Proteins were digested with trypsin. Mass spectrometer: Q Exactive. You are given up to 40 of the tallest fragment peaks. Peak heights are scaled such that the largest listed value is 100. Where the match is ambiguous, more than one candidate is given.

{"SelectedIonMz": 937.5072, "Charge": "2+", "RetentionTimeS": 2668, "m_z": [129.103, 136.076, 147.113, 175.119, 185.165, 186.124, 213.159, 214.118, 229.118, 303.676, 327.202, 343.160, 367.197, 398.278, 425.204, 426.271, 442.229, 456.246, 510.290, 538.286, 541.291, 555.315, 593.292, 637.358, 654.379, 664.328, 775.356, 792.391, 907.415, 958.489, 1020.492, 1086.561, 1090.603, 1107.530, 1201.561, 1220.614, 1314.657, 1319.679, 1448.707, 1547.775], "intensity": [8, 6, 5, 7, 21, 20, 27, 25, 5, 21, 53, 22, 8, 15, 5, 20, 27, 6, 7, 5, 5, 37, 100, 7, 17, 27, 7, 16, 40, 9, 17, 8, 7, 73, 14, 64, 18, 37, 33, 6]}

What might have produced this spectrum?
IVNVEVISLDQAPEGYK
Confidence: 90%

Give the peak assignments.
y1 at 147.113, y3 at 367.197, y5 at 593.292, y6 at 664.328, y7 at 792.391, y8 at 907.415, y9 at 1020.492, y10 at 1107.530, y11 at 1220.614, y12 at 1319.679, b2 at 213.159, b3 at 327.202, b4 at 426.271, b5 at 555.315, b6 at 654.379, y1-H2O at 129.103, y7-NH3 at 775.356, b5-NH3 at 538.286, b6-NH3 at 637.358, a2 at 185.165, a4 at 398.278, int. VN-CO at 186.124, int. VN at 214.118, int. VE at 229.118, int. NVE at 343.160, int. VNVE at 442.229, imm Y at 136.076

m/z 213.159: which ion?
The peak at m/z 213.159 comes from b2, that is, the first 2 residues (IV), charge 1+.

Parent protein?
Formaldehyde dehydrogenase, glutathione-independent (fdhA, A0AA88YZV6, Burkholderia cepacia), residues 362 to 378 (not unique: other genes encoding it, 2).